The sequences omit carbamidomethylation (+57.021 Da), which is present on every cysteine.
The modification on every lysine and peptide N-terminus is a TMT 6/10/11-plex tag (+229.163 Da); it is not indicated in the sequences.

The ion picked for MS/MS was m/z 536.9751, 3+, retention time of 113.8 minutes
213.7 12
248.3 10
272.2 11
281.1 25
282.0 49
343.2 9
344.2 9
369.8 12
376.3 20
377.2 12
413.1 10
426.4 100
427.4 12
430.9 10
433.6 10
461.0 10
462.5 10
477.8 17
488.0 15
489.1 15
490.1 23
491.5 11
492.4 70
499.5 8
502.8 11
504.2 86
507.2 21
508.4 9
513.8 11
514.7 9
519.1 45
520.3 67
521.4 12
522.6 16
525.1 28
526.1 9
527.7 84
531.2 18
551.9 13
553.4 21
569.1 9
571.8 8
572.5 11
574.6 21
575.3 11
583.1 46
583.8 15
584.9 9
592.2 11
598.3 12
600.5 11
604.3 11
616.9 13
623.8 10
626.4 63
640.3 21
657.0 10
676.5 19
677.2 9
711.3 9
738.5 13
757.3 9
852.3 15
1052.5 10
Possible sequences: {"LPIGQNMSLPGPR": 0.99}
Modifications: only the fixed ones
Mass error: +0.9 ppm
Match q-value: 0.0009
Organism: Paratrimastix pyriformis
Precursor neutral mass: 1607.903 Da
Residues the ladder does not order: P2-I3, G4-Q5, S8-L9, P10-G11, P12-R13
Interpreted peaks: 272.2 y2 +PR | 426.4 y4 +PG | 626.4 y6 +SL | 757.3 y7 +M | 343.2 b1 +L | 553.4 b3 +PI | 738.5 b5 +GQ | 492.4 b7 2+ +NM | 531.2 p-H2O 3+ | 427.4 y4 13C

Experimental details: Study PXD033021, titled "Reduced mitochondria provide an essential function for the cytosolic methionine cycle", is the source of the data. Sample source (organism): Paratrimastix pyriformis. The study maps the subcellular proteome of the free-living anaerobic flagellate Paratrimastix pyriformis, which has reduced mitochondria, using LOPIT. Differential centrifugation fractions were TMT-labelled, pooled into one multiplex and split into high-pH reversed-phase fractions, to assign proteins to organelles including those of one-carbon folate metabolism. The sample: material: cells; tmt channels: differential centrifugation subcellular fractions (LOPIT). Cleaved with trypsin. Spectra from Orbitrap Fusion, fragmentation method CID. The fragment scans are low resolution (about ±0.5 m/z).